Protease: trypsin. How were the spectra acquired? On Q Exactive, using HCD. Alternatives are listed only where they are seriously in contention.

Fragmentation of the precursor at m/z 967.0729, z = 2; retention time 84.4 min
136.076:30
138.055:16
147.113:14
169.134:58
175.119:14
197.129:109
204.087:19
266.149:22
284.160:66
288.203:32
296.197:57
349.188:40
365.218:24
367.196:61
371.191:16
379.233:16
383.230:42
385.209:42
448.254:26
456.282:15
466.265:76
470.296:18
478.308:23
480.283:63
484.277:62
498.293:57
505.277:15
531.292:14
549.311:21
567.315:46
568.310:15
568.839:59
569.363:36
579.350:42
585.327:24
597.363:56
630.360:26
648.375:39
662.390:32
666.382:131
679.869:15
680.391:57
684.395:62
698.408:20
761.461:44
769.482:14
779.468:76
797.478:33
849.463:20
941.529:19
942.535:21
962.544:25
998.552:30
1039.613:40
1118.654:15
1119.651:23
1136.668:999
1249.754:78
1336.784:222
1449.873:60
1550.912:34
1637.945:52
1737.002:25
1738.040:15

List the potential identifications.
1. VPVSTISIPPLGEILELR, 99%

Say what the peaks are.
y10 (1136.668) | y12 (1336.784) | b7-H2O (666.382) | b2 (197.129) | y11 (1249.754) | b5-H2O (466.265) | b8-H2O (779.468) | internal PVS (284.160) | b7 (684.395) | b5 (484.277) | y13 (1449.873) | y10(2+) (568.839) | a2 (169.134) | internal PVSTI (498.293) | b3 (296.197) | b6 (597.363) | y15 (1637.945) | b6-H2O (579.350) | b4 (383.230) | internal PVST (385.209) | y9 (1039.613) | a6 (569.363) | y14 (1550.912) | b8 (797.478) | y2 (288.203) | y16 (1737.002) | internal PVSTIS (585.327) | b4-H2O (365.218) | y10-NH3 (1119.651) | internal PVS-H2O (266.149) | a5 (456.282) | y10-H2O (1118.654) | a8 (769.482) | y1 (175.119)